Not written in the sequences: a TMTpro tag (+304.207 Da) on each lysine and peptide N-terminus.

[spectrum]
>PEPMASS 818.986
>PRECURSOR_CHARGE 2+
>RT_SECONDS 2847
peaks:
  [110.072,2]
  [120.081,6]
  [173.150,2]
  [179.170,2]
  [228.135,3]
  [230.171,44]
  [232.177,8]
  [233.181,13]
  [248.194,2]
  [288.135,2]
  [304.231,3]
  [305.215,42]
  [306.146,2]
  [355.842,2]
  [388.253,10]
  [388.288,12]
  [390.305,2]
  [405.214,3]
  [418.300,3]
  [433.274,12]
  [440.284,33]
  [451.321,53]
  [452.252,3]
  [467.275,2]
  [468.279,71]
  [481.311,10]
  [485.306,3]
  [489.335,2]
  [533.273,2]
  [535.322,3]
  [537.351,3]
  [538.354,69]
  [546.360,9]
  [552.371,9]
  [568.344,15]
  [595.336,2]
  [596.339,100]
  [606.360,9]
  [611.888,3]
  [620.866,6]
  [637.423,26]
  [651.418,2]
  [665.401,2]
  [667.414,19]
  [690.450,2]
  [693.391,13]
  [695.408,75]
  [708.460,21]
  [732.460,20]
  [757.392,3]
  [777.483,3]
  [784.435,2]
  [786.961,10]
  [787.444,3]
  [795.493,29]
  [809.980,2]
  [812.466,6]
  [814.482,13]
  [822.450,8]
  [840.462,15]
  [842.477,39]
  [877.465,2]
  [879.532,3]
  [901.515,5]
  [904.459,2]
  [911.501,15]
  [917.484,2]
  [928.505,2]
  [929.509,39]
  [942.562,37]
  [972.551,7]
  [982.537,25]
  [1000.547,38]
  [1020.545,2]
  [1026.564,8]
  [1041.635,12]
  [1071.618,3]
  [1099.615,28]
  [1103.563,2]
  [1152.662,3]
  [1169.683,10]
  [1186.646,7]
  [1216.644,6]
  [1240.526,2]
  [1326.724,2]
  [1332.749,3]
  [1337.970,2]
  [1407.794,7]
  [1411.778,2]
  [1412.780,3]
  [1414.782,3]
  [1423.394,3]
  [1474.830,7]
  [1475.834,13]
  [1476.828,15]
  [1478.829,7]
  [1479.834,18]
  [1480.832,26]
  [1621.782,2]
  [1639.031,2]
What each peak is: y1+ (451.321), y2+ (538.354), y3+ (637.423), y4+ (708.460), y5+ (795.493), y6+ (942.562), y7+ (1041.635), y8+ (1169.683), b1+ (468.279), b2+ (596.339), b3+ (695.408), b4+ (842.477), b5+ (929.509), b6+ (1000.547), b7+ (1099.615), b8+ (1186.646), y4-H2O+ (690.450), y5-H2O+ (777.483), y8-NH3+ (1152.662), b5-H2O+ (911.501), b6-H2O+ (982.537), a1+ (440.284), a2+ (568.344), a3+ (667.414), a4+ (814.482), a5+ (901.515), a6+ (972.551), a7+ (1071.618), precursor-H2O++ (809.980), internal QV (228.135), internal FSA-H2O (288.135), internal FSA (306.146), internal VFSA (405.214), immonium F (120.081), tag ion (305.215)
Top candidate: YQVFSAVSK (99%)
Modifications: only the fixed ones; Molecular formula: C64[13C]14H123N13[15N]4O20; Cleavages seen: 8 of 8; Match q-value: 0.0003

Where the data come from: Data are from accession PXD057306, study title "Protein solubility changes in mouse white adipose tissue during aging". The origin of the sample is Mus musculus. Conditions of this sample: run type: fraction series; material: white adipose tissue; fraction: basic pH reverse phase fraction 40. The protease used was trypsin. Precursors were fragmented using HCD; instrument: Q Exactive HF.